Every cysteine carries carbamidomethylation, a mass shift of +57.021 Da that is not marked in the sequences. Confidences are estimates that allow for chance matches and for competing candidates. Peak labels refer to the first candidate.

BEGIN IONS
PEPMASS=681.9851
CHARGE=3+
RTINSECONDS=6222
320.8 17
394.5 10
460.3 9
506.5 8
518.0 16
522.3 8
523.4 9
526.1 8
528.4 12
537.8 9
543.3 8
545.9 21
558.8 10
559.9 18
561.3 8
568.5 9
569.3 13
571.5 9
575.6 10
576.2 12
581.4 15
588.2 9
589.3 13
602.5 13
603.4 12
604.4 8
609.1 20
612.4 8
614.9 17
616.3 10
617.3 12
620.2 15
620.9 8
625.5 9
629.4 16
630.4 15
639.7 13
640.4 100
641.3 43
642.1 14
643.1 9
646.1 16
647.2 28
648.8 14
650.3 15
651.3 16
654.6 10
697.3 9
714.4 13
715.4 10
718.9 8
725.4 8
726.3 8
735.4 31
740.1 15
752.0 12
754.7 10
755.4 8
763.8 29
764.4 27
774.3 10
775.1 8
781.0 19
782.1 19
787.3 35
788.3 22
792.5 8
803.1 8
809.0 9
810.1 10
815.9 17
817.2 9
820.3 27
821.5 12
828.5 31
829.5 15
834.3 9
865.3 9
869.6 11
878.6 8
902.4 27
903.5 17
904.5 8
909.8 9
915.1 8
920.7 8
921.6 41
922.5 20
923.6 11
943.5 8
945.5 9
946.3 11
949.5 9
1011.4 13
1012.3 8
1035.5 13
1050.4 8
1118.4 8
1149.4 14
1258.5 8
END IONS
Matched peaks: 640.4 is y5, 641.3 is y5 iso1, 921.6 is y14 2+, 787.3 is y6, 735.4 is b6-H2O, 828.5 is y13 2+, 902.4 is y7, 788.3 is y6 iso1, 903.5 is y7 iso1, 629.4 is b10 2+, 518.0 is b4, 714.4 is y11 2+, 1011.4 is b8, 617.3 is b5, 945.5 is b15 2+, 543.3 is y4, 725.4 is a6, 526.1 is y4-NH3, 506.5 is b8 2+, 1012.3 is b8 iso1
Matches:
- SDWEVK(+8.01)EEMDFPQLM(+15.99)K(+8.01) (confidence 99%)
Mods: a heavy SILAC label on K6, oxidation on M15 and a heavy SILAC label on K16 | Chemical formula: C77[13C]12H134N16[15N]4O30S2 | Error: +1.7 ppm | Share of listed intensity explained: 32% | Species: Homo sapiens

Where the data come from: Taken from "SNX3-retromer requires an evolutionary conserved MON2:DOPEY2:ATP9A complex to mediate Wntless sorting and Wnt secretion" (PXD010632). The sample was taken from Homo sapiens. Recorded for this sample: strain: RPE-1; material: cell lysate; extract: GFP nanotrap immunoprecipitation; silac channels: GFP (light), GFP-SNX3 (medium), GFP-SNX12 (heavy). Proteolysis: trypsin. Note that the data were acquired on LTQ Orbitrap Velos with CID fragmentation. Fragment tolerance: 0.5 m/z.